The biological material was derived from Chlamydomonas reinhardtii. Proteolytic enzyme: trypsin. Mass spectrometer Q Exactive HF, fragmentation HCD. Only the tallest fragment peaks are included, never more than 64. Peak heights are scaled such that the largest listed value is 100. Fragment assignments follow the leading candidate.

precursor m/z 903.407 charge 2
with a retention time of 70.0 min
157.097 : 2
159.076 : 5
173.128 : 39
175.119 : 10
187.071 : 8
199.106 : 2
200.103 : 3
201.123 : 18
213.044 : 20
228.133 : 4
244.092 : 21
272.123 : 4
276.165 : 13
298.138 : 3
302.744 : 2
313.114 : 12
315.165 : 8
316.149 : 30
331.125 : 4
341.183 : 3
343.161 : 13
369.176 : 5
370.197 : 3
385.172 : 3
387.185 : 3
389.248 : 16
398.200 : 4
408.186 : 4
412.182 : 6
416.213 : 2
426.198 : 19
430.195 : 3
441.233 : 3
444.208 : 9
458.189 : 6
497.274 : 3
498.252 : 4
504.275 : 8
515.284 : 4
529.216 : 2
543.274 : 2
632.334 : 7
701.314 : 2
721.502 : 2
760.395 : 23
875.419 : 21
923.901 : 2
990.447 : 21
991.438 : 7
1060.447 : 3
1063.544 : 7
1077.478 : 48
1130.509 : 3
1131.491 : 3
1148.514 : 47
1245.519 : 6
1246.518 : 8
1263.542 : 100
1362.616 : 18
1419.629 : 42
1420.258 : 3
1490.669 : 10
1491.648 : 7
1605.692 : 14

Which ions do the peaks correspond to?
mz,ion
157.097,int GV
159.076,int AS
173.128,a2
175.119,y1
187.071,int DA
201.123,b2
228.133,int AGV
244.092,int DQ
272.123,int GVD
276.165,y2
298.138,b3-H2O
316.149,b3
343.161,int DAGV
369.176,b4-H2O
387.185,b4
389.248,y3
416.213,a5
426.198,b5-H2O
444.208,b5
504.275,y4
515.284,a6
543.274,b6
632.334,y5
701.314,y13-H2O++
760.395,y6
875.419,y7
990.447,y8
1060.447,y9-NH3
1077.478,y9
1130.509,y10-H2O
1131.491,y10-NH3
1148.514,y10
1245.519,y11-H2O
1246.518,y11-NH3
1263.542,y11
1362.616,y12
1419.629,y13
1490.669,y14
1605.692,y15

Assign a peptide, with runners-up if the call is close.
1. SIDAGVDASDDQQDITR (99%)

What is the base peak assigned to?
What appears at m/z 1263.542 is y11, namely the last 11 residues (DASDDQQDITR), charge 1+.

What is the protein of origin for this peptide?
Ribulose bisphosphate carboxylase/oxygenase activase, chloroplastic (P23489), residues 45 to 61 (not unique: other genes encoding it, 1).

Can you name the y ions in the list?
y1, y2, y3, y4, y5, y6, y7, y8, y9, y10, y11, y12, y13, y14 and y15.